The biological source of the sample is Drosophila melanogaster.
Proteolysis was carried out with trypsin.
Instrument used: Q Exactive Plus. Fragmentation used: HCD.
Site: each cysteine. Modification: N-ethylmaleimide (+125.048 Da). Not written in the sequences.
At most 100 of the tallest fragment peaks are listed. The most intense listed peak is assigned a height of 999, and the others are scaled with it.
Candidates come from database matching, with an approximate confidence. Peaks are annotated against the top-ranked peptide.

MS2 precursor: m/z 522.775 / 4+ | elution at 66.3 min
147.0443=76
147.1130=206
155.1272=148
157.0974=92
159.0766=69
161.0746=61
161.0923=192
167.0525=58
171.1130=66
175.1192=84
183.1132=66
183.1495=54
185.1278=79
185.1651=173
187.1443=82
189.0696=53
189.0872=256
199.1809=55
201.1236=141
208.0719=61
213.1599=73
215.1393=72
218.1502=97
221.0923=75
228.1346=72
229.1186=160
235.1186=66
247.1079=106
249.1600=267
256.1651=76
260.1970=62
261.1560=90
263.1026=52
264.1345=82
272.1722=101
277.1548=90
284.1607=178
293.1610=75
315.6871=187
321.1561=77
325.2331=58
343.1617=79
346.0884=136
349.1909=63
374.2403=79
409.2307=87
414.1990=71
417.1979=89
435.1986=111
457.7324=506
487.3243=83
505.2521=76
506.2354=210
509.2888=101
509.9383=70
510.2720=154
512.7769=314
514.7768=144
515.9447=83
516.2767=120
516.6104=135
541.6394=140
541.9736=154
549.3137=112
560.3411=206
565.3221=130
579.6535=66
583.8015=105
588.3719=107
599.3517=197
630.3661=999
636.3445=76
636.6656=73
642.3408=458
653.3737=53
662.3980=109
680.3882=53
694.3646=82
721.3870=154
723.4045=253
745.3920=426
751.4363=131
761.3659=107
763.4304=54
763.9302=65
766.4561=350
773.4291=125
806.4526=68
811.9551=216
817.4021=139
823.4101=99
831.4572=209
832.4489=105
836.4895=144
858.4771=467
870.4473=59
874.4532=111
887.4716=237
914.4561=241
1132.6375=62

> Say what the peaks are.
[(642.3408, "y17+++"), (723.4045, "y6+"), (811.9551, "y14++"), (560.3411, "y5+"), (147.1130, "y1+"), (541.9736, "y14+++ M+1"), (836.4895, "y7+"), (201.1236, "y2-NH3+"), (541.6394, "y14+++"), (509.2888, "y13+++"), (218.1502, "y2+"), (221.0923, "b2+"), (579.6535, "y15+++"), (763.9302, "y13++ M+1"), (1132.6375, "y10+"), (763.4304, "y13++")]

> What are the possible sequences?
- YGMNPHQKPAQLYTQLAK: 0.99